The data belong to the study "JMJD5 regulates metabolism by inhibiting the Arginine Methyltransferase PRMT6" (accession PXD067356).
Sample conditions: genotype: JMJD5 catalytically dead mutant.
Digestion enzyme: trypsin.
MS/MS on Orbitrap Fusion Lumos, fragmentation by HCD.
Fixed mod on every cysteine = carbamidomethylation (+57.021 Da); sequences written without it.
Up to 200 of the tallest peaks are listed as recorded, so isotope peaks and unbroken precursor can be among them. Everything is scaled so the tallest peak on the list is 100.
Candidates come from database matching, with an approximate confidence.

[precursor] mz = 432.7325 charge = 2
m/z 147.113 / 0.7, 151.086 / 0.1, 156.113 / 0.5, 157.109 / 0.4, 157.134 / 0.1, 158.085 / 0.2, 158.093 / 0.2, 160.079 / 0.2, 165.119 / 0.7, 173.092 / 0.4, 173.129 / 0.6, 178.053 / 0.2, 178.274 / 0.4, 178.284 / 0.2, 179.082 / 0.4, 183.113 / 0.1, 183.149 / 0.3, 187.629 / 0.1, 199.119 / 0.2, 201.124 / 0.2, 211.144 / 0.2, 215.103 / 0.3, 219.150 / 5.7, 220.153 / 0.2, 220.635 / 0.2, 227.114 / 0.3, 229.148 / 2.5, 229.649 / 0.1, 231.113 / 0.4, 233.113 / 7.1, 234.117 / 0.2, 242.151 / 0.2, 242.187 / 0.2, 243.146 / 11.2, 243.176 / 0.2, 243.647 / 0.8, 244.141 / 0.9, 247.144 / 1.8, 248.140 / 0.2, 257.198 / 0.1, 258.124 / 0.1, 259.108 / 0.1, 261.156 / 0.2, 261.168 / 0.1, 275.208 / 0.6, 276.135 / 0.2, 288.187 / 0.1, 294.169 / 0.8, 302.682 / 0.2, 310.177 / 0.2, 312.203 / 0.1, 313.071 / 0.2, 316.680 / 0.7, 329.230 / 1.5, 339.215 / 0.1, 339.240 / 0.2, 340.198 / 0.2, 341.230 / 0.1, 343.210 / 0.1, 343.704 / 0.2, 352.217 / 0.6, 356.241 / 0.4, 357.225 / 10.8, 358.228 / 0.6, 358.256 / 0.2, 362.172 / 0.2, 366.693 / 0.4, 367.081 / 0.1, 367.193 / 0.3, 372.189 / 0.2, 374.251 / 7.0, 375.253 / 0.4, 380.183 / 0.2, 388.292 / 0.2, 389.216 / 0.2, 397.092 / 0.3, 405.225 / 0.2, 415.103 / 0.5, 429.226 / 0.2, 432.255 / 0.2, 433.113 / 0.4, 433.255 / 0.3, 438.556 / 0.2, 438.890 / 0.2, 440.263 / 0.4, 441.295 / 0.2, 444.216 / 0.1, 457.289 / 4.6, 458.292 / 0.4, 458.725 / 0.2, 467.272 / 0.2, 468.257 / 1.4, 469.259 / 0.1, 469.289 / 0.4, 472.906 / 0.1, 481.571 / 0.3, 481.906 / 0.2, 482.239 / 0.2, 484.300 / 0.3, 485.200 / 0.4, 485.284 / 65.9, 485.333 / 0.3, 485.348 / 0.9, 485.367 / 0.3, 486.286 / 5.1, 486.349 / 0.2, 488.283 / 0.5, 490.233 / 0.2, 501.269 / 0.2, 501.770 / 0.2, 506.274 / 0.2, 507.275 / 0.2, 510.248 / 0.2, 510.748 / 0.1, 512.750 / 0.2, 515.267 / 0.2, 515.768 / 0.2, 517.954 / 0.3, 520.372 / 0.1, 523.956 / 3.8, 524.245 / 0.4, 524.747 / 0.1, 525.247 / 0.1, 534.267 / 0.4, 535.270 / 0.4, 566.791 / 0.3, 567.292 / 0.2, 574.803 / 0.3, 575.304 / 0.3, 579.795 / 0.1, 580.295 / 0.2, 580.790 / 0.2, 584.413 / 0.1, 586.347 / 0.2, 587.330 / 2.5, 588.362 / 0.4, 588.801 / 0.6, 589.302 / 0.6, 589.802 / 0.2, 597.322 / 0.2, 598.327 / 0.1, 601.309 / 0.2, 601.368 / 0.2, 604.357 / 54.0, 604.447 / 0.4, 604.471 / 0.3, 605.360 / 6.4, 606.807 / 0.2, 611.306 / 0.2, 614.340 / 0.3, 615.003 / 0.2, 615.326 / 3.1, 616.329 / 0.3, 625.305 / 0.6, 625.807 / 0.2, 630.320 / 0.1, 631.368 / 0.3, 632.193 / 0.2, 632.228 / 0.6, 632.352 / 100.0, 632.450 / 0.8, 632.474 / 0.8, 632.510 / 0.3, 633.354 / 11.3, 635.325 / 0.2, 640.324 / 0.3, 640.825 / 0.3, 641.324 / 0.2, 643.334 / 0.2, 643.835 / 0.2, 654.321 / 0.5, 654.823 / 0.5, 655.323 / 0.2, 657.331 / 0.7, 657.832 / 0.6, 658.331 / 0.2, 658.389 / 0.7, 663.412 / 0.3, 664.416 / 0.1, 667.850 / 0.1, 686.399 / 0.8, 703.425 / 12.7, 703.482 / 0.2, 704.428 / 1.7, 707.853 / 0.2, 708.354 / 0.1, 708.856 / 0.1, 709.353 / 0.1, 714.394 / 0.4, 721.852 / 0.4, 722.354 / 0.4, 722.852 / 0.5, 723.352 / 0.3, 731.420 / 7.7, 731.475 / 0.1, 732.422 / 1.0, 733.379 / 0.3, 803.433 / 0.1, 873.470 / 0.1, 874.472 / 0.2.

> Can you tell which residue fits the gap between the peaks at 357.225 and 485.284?
For a gap of 128.059, the match is glutamine (Q), with residue mass 128.059.

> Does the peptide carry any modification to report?
No.

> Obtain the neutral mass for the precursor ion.
In daltons, 863.450, from (m/z − 1.00728) × 2.

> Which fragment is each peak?
233.113  y2
380.183  y3
244.141  b2
357.225  b3
485.284  b4
243.146  b4++
632.352  b5
316.680  b5++
731.420  b6
215.103  y2-H2O
362.172  y3-H2O
490.233  y4-H2O
227.114  b2-NH3
339.215  b3-H2O
340.198  b3-NH3
467.272  b4-H2O
468.257  b4-NH3
614.340  b5-H2O
615.326  b5-NH3
714.394  b6-NH3
329.230  a3
457.289  a4
604.357  a5
703.425  a6
173.129  int(SI-CO)
183.113  int(SI-H2O)
201.124  int(SI)
219.150  int(FV-CO)
242.151  int(IQ)
247.144  int(FV)
248.140  int(QF-CO)
276.135  int(QF)
389.216  int(IQF)
220.153  int(FV-CO) isotope
234.117  y2 isotope
243.647  b4++ isotope
358.228  b3 isotope
458.292  a4 isotope
469.259  b4-NH3 isotope
605.360  a5 isotope
616.329  b5-NH3 isotope
704.428  a6 isotope
732.422  b6 isotope

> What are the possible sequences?
RSIQFVD
Est. probability: 0.95
Also possible: none

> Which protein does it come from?
Tubulin alpha-1B chain (TUBA1B, P68363, Homo sapiens), residues 339 to 345; the same sequence is also encoded elsewhere (other genes: 1).

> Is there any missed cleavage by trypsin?
1 missed, following R1.

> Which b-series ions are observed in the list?
b2, b3, b4, b5 and b6.

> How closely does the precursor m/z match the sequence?
Against the calculated m/z of 432.7323, the error is +0.4 ppm.